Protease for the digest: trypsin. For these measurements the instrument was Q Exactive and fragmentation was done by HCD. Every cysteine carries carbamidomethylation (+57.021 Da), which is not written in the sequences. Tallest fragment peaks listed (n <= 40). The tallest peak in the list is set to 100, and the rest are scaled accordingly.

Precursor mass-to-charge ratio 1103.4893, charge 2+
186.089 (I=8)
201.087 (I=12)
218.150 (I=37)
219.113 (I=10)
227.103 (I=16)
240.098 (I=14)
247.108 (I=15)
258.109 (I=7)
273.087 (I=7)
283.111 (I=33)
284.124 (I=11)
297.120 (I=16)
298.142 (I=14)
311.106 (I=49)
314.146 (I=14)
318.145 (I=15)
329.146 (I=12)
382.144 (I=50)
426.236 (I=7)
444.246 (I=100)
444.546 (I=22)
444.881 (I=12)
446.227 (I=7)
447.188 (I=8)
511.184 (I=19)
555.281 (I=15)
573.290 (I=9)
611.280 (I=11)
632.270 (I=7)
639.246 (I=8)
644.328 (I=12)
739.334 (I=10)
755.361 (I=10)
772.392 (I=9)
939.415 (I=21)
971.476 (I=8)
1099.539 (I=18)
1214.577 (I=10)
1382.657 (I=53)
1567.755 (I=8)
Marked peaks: y2 +AK 218.150 | y4 +PE 444.246 | y5 +E 573.290 | y6 +A 644.328 | y7 +Q 772.392 | y9 +AQ 971.476 | y11 +GA 1099.539 | y12 +D 1214.577 | y14 +PA 1382.657 | b2 +M[+15.9949]Y 311.106 | b3 +A 382.144 | b4 +E 511.184 | b5 +Q 639.246 | y4-H2O 426.236 | y5-H2O 555.281 | y7-NH3 755.361 | b2-CH4SO 247.108 | b3-CH4SO 318.145 | b4-CH4SO 447.188 | b6-CH4SO 632.270 | a2 283.111 | internal-QG 186.089 | internal-AE 201.087 | internal-EP 227.103 | internal-EQ-H2O 240.098 | internal-EQ 258.109 | internal-PAD 284.124 | internal-AEP 298.142 | internal-QGQ 314.146 | internal-AEQ 329.146
Hits: {"M[+15.9949]YAEQGQPADGAAQQAEPEAK": "99%"}
Modifications: oxidation on M1 | Molecular formula: C91H140N26O36S | Monoisotopic mass: 2204.9644 Da | Share of listed intensity explained: 83% | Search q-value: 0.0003 | Precursor neutral mass: 2204.964 Da